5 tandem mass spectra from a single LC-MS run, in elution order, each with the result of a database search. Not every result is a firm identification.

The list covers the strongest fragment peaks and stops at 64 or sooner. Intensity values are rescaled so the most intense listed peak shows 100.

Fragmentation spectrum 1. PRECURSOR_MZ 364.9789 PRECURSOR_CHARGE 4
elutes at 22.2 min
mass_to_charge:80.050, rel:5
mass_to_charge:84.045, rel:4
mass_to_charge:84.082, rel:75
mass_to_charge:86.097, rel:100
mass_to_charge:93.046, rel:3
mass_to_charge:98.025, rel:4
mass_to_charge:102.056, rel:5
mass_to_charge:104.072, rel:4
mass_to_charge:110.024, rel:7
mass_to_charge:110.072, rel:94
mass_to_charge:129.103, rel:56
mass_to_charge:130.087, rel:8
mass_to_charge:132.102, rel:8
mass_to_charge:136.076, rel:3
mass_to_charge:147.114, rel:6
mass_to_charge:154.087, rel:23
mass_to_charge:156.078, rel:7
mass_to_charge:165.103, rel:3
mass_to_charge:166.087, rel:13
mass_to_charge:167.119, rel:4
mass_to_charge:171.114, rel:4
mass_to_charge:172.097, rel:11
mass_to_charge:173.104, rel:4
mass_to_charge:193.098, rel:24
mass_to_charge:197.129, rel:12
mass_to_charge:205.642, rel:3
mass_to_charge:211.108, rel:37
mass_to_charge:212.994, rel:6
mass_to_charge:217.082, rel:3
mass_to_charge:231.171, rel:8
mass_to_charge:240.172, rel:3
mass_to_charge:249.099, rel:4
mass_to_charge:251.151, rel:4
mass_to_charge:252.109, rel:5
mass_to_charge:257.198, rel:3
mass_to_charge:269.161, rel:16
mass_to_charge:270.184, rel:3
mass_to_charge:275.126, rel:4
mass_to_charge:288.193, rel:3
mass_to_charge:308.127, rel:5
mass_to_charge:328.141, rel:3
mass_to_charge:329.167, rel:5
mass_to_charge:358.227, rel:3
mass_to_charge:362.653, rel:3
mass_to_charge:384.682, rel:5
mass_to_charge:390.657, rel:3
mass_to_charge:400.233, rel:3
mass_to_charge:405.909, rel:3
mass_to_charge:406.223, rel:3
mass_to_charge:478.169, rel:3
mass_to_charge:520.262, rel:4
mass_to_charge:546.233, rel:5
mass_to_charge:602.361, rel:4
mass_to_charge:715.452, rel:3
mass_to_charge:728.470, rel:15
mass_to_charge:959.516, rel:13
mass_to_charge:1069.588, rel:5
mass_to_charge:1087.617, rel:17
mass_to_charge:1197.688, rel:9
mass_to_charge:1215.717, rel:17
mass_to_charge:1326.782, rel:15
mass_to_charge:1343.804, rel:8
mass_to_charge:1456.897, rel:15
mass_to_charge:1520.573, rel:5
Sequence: IKKKDELERVAK
Estimated confidence: confident
Organism: Homo sapiens
Residues the ladder does not order: D5-E6, E8-A11
Peak annotations:
| m/z | ion |
|---|---|
| 84.045 | Imm-E-H2O |
| 84.082 | Imm-K-NH3 |
| 86.097 | Imm-L/I |
| 102.056 | Imm-E |
| 129.103 | y1-H2O |
| 130.087 | y1-NH3 |
| 147.114 | y1 |
| 358.227 | y6++ |
| 405.909 | y10+++ |
| 602.361 | y5 |
| 715.452 | y6 |
| 959.516 | y8 |
| 1069.588 | y9-H2O |
| 1087.617 | y9 |
| 1197.688 | y10-H2O |
| 1215.717 | y10 |
| 1326.782 | y11-NH3 |
| 1343.804 | y11 |
| 1456.897 | p |

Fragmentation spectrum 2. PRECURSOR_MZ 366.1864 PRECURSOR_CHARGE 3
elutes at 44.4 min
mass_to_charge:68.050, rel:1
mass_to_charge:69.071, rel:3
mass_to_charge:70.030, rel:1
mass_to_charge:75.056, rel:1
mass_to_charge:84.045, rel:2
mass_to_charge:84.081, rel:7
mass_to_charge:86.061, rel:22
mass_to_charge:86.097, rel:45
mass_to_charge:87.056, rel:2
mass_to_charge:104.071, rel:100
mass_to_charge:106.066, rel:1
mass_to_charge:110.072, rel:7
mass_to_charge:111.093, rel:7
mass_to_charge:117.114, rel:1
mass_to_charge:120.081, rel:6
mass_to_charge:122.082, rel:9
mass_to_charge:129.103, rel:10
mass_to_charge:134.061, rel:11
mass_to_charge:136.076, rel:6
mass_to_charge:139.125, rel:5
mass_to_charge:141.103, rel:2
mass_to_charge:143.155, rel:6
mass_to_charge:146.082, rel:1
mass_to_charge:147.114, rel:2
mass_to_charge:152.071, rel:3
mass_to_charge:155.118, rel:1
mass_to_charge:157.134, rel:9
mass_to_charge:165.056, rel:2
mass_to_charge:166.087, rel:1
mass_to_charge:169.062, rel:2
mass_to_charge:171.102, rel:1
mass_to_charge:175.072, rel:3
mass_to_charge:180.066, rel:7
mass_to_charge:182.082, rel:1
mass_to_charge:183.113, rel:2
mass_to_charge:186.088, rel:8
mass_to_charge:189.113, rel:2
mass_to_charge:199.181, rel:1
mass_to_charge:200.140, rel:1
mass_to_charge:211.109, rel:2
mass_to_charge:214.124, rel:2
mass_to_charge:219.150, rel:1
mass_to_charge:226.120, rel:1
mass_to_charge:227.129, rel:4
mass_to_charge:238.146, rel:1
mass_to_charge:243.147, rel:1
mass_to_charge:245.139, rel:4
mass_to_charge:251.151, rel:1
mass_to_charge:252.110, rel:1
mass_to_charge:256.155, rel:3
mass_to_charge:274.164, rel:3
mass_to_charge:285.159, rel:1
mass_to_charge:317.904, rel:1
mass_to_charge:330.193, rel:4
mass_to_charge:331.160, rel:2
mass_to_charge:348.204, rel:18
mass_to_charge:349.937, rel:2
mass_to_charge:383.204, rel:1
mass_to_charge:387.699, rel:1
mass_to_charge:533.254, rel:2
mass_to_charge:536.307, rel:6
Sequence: unidentified

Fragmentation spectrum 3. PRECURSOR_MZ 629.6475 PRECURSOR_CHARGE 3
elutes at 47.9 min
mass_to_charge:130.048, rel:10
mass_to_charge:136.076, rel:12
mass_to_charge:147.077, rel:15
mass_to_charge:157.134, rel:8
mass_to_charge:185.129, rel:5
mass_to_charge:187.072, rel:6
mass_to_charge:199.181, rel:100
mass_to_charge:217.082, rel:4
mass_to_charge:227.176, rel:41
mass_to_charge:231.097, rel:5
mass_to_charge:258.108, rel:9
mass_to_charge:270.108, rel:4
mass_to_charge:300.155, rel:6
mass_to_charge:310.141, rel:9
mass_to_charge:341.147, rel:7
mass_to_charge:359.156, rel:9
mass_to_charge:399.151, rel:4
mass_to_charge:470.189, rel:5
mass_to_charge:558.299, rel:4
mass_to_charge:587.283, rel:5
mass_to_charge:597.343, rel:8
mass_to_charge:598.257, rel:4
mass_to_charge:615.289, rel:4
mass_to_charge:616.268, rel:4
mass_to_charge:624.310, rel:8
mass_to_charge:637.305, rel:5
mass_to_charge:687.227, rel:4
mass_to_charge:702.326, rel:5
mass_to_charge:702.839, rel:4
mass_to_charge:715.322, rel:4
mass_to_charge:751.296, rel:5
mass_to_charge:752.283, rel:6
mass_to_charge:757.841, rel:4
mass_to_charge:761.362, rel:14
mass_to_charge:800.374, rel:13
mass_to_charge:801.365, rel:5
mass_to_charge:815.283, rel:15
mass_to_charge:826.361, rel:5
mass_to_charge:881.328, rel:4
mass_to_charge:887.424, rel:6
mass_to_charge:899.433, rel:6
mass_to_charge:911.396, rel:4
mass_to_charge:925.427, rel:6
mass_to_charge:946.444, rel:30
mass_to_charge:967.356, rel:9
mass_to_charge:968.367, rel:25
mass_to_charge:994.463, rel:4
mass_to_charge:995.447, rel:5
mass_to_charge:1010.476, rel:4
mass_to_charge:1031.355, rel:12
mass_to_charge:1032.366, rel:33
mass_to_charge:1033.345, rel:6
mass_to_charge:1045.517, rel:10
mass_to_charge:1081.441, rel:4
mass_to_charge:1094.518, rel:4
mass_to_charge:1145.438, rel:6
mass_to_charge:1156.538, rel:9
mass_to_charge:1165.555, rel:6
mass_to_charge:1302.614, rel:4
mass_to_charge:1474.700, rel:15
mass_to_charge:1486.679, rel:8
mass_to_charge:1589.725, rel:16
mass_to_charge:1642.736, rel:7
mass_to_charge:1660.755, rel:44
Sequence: ILADATEQVGQHKDAYQ
Estimated confidence: confident
Organism: Homo sapiens
Residues the ladder does not order: G10-Q11, K13-A15
Peak annotations:
| m/z | ion |
|---|---|
| 130.048 | y1-NH3 |
| 136.076 | Imm-Y |
| 147.077 | y1 |
| 157.134 | internal-LA-CO |
| 185.129 | internal-LA |
| 187.072 | internal-AD |
| 199.181 | a2 |
| 227.176 | b2 |
| 231.097 | internal-TE |
| 258.108 | internal-EQ |
| 300.155 | internal-LAD |
| 310.141 | y2 |
| 341.147 | internal-TEQ-H2O |
| 359.156 | internal-TEQ |
| 587.283 | y10++ |
| 624.310 | y5 |
| 702.326 | y12++ |
| 761.362 | y6 |
| 887.424 | y16++ |
| 946.444 | y8 |
| 1045.517 | y9 |
| 1156.538 | y10-NH3 |
| 1302.614 | y11 |
| 1474.700 | y13 |
| 1589.725 | y14 |
| 1642.736 | y15-H2O |
| 1660.755 | y15 |

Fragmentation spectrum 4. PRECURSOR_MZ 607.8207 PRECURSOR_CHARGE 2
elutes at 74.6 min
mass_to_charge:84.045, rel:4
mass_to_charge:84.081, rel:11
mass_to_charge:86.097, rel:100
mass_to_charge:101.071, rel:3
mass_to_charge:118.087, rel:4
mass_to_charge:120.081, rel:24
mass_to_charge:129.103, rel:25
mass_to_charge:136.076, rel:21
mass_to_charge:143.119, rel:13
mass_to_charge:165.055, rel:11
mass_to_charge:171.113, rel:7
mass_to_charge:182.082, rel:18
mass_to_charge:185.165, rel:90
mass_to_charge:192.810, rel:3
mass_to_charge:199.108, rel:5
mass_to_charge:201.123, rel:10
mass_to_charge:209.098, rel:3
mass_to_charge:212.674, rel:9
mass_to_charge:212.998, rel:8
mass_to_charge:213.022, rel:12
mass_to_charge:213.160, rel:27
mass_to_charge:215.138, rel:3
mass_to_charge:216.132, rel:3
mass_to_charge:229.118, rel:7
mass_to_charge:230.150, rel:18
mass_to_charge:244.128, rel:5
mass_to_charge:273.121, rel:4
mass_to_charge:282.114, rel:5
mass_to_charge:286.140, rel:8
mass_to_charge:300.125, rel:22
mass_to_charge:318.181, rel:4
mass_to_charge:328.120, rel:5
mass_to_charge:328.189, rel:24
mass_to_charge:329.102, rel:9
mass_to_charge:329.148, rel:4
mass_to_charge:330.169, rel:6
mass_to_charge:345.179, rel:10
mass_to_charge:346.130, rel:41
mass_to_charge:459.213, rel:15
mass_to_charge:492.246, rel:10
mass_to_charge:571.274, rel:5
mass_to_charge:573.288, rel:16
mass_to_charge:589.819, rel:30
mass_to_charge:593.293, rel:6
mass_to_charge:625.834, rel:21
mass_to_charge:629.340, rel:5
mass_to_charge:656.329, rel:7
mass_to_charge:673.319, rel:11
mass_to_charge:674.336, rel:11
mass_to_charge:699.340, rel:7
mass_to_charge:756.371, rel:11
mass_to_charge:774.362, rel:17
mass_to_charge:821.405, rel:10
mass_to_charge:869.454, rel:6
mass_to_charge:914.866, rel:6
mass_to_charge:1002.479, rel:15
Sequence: IVDITKDTFY
Estimated confidence: fairly confident
Organism: Homo sapiens
Residues the ladder does not order: I1-V2, K6-T8
Peak annotations:
| m/z | ion |
|---|---|
| 84.081 | Imm-K-NH3 |
| 86.097 | Imm-L/I |
| 120.081 | Imm-F |
| 136.076 | Imm-Y |
| 182.082 | y1 |
| 185.165 | a2 |
| 201.123 | internal-DI-CO |
| 213.160 | b2 |
| 215.138 | internal-IT |
| 229.118 | internal-DI |
| 230.150 | internal-TK |
| 244.128 | internal-KD |
| 328.189 | b3 |
| 329.148 | y2 |
| 330.169 | internal-DIT |
| 345.179 | internal-TKD |
| 492.246 | internal-KDTF |
| 673.319 | y5 |
| 756.371 | y6-H2O |
| 774.362 | y6 |
| 869.454 | b8-NH3 |
| 1002.479 | y8 |

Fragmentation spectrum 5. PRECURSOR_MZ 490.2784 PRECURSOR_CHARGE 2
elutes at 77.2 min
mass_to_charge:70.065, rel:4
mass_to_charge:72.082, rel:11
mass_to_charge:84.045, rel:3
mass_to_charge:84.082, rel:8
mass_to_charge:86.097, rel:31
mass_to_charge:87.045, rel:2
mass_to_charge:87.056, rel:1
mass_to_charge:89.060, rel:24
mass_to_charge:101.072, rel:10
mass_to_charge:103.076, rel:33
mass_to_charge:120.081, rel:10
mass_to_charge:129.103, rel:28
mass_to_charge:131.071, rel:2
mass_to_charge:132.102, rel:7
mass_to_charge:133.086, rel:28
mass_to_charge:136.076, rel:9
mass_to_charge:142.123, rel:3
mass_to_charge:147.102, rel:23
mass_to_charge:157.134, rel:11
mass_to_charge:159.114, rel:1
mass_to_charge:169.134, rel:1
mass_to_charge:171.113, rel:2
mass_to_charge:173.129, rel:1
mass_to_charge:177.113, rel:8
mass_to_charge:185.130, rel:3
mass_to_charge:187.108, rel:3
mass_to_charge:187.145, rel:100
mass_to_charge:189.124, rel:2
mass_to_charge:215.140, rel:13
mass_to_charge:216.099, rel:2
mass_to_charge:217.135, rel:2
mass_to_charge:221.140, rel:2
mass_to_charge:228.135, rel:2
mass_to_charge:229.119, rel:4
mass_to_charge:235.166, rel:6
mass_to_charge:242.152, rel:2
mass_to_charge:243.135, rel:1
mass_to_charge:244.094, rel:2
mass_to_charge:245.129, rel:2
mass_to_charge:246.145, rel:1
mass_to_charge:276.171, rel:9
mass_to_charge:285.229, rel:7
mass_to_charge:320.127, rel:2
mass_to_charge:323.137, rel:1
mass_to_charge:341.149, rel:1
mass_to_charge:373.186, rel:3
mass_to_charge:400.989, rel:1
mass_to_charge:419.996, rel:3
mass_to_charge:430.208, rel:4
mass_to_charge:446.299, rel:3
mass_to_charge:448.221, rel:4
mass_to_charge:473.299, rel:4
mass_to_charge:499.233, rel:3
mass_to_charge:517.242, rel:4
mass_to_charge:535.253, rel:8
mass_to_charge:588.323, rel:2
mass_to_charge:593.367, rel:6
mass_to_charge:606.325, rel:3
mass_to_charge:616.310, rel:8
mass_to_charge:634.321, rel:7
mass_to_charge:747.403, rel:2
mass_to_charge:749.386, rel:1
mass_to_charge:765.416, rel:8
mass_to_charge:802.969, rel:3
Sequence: TLGDFKSVL
Estimated confidence: fairly confident
Organism: Homo sapiens
Residues the ladder does not order: T1-L2, G3-D4, K6-S7
Peak annotations:
| m/z | ion |
|---|---|
| 72.082 | Imm-V |
| 84.082 | Imm-K-NH3 |
| 86.097 | Imm-L/I |
| 120.081 | Imm-F |
| 132.102 | y1 |
| 187.145 | a2 |
| 215.140 | b2 |
| 320.127 | internal-GDF |
| 446.299 | y4 |
| 448.221 | internal-GDFK |
| 593.367 | y5 |
| 747.403 | y7-H2O |
| 749.386 | b7 |
| 765.416 | y7 |

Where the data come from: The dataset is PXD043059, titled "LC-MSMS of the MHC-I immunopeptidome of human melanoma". organism=Homo sapiens. Sample details: extract: MHC class I immunoprecipitated peptides. The workflow contained no protease digestion step. The experiment used orbitrap as its mass spectrometer.